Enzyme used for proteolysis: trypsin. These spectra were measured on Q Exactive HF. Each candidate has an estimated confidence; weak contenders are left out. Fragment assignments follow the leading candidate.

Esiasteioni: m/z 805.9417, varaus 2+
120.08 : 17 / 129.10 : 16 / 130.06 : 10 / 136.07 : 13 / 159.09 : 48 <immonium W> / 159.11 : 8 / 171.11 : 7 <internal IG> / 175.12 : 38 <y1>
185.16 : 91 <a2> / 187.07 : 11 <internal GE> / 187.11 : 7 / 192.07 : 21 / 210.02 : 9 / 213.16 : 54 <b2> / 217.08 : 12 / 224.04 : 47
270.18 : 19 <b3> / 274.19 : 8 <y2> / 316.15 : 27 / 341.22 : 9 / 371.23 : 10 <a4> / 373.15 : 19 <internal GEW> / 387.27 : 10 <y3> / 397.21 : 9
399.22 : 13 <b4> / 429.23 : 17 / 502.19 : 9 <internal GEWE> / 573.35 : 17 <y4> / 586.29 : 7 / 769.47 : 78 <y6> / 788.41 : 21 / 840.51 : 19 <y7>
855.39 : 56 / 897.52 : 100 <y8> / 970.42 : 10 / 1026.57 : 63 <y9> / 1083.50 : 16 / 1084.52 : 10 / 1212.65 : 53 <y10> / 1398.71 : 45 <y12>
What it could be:
* VIGEWEGAPVWLVR (prob. 99%)
Modified residues: none | Elemental formula: C77H115N19O19 | Error: +4.5 ppm | Share of listed intensity explained: 68% | Cleavages seen: 11 of 13 | Precursor neutral mass: 1609.869 Da | Order not fixed by the main ion series: V1-I2, P9-V10